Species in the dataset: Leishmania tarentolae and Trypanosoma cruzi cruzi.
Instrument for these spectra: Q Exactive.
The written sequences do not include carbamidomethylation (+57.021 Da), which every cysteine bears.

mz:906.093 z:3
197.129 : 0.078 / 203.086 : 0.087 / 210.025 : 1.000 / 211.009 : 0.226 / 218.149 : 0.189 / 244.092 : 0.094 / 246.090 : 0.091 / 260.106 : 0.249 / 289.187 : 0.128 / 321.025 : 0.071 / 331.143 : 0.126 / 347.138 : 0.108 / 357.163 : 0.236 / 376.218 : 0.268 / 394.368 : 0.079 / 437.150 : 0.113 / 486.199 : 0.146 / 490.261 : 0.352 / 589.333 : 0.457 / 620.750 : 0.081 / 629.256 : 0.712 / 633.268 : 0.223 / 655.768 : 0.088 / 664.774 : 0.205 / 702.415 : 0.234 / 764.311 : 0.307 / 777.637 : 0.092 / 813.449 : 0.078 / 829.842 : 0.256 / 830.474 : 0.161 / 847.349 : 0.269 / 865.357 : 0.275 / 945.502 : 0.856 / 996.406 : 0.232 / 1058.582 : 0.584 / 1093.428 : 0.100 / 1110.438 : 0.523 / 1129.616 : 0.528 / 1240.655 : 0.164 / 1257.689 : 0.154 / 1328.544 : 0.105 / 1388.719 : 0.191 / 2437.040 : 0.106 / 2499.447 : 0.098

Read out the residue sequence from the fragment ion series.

The neutral mass calculated from the precursor m/z 906.093 and charge 3+ is 2715.257 Da.

With water plus a proton (19.018) as the starting point, the y ladder from the C-terminus reads:
y2 218.149: +199.131 = a mass that would fit A + K
y3 289.187: +71.038 = A
y4 376.218: +87.031 = S
y5 490.261: +114.043 = N
y6 589.333: +99.072 = V
y7 702.415: +113.082 = L/I
y8 830.474: +128.059 = Q
y9 945.502: +115.028 = D
y10 1058.582: +113.080 = L/I
y11 1129.616: +71.034 = A
y12 1257.689: +128.073 = Q
y13 1388.719: +131.030 = M
From the last y ion up to MH+: 1327.55 = residues left unassigned

For the b series, read from the N-terminus and start from a proton (1.007):
b2 197.129: +196.122 = a mass that would fit P + V
b3 357.163: +160.034 = C(+57.02)
b4 486.199: +129.036 = E
b5 633.268: +147.069 = F
b6 764.311: +131.043 = M
b7 865.357: +101.046 = T
b8 996.406: +131.049 = M
b9 1110.438: +114.032 = N
b11 1328.544: +218.106 = a mass that would fit A + F

These singly charged ions give only part of the sequence: [gap 196.122]CEFMTMN[gap 218.106]MQALDQLVNSA[gap 199.131]. Each L may be isoleucine.

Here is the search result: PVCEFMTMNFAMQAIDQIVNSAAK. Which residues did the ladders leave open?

PV weighs 196.121, for the gap of 196.122.
FA weighs 218.106, for the gap of 218.106.
AK weighs 199.132, for the gap of 199.131.
The peptide's calculated mass is 2715.253 Da.

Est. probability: 99%
Peak assignments:
m/z 197.129: b2
m/z 203.086: internal AM
m/z 218.149: y2
m/z 244.092: internal DQ
m/z 246.090: internal MN
m/z 260.106: internal VC
m/z 289.187: y3
m/z 331.143: internal AMQ
m/z 347.138: internal TMN
m/z 357.163: b3
m/z 376.218: y4
m/z 437.150: internal CEF
m/z 486.199: b4
m/z 490.261: y5
m/z 589.333: y6
m/z 633.268: b5
m/z 702.415: y7
m/z 764.311: b6
m/z 813.449: y8-NH3
m/z 830.474: y8
m/z 847.349: b7-H2O
m/z 865.357: b7
m/z 945.502: y9
m/z 996.406: b8
m/z 1058.582: y10
m/z 1093.428: b9-NH3
m/z 1110.438: b9
m/z 1129.616: y11
m/z 1240.655: y12-NH3
m/z 1257.689: y12
m/z 1328.544: b11
m/z 1388.719: y13